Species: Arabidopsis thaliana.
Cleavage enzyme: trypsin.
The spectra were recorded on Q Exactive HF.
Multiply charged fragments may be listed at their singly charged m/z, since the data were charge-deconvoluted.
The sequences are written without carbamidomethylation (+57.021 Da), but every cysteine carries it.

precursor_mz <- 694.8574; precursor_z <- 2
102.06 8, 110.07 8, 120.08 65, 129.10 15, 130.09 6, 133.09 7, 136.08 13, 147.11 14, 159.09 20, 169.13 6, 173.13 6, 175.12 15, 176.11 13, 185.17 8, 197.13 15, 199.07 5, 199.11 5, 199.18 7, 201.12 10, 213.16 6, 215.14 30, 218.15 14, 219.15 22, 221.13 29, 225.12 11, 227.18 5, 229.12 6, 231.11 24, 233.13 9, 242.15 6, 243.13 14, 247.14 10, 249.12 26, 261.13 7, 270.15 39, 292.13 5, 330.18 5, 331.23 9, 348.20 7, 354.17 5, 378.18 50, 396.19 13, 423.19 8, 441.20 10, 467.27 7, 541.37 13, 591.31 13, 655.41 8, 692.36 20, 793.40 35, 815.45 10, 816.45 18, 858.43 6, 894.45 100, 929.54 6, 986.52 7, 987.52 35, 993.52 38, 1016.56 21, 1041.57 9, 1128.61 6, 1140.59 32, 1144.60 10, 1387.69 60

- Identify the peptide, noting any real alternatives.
  FTFVTTTSSLER (confident)

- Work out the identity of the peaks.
  175.12 -> y1; 591.31 -> y5; 692.36 -> y6; 793.40 -> y7; 894.45 -> y8; 993.52 -> y9; 1140.59 -> y10; 249.12 -> b2; 396.19 -> b3; 231.11 -> b2-H2O; 378.18 -> b3-H2O; 221.13 -> a2; 173.13 -> internal VT-CO; 201.12 -> internal VT; 215.14 -> internal LE-CO; 219.15 -> internal FV-CO; 225.12 -> internal LE-H2O; 243.13 -> internal LE; 247.14 -> internal FV; 102.06 -> imm E; 120.08 -> imm F

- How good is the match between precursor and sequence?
  Calculation gives m/z 694.8564, hence an error of +1.4 ppm.